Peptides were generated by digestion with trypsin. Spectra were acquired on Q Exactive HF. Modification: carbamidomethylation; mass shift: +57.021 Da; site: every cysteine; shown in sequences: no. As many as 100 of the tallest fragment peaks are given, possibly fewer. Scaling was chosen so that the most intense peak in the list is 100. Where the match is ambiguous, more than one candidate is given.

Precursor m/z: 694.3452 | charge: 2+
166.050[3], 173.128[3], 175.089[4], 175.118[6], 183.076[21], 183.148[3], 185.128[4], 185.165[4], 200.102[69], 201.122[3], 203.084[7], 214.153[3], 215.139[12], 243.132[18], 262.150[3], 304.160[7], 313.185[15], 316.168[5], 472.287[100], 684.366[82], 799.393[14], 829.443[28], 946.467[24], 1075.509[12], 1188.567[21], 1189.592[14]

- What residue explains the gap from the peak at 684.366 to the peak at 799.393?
  The difference is 115.027, which corresponds to aspartate (D), residue mass 115.027.

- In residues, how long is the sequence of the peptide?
  12 residues in total.

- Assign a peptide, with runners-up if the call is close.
  AQLEFDPDPISR
Match confidence: 0.99

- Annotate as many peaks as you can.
  y1 175.118 | y2 262.150 | y4 472.287 | y6 684.366 | y7 799.393 | y8 946.467 | y9 1075.509 | b2 200.102 | b3 313.185 | b2-17 183.076 | IS-28 internal 173.128 | IS internal 201.122 | LE-28 internal 215.139 | LE internal 243.132

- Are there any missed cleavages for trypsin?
  There are none.

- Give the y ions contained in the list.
  y1, y2, y4, y6, y7, y8 and y9.

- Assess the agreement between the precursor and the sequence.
  Since the calculated m/z is 694.3462, the error works out to -1.5 ppm.